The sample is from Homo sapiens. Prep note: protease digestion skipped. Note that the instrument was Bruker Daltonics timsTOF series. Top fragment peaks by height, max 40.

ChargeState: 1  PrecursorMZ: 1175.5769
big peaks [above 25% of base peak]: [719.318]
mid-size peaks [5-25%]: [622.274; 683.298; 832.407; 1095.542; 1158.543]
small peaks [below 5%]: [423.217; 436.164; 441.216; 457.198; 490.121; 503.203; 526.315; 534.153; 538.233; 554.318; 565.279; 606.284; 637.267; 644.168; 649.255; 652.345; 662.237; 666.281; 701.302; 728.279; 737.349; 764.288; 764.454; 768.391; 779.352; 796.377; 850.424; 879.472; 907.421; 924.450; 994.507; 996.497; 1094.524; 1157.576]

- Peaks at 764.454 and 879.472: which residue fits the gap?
  The separation is 115.018, consistent with aspartate (D) at residue mass 115.027.

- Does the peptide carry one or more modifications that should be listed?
  No, there is none to report.

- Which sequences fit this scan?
  LTELPPLDDY
How sure: confident
Also possible: none close

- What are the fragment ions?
  423.217 (internal PPLD); 526.315 (a5); 554.318 (b5); 622.274 (y5); 719.318 (y6); 764.454 (b7); 832.407 (y7); 879.472 (b8); 994.507 (b9); 1157.576 (precursor-H2O)

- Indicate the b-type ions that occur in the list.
  b5, b7, b8 and b9.

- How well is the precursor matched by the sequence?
  m/z (calc) = 1175.5830; error = -5.2 ppm.

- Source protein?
  Mothers against decapentaplegic homolog 2 (SMAD2, Q15796), residues 187 to 196.

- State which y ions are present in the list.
  y5, y6 and y7.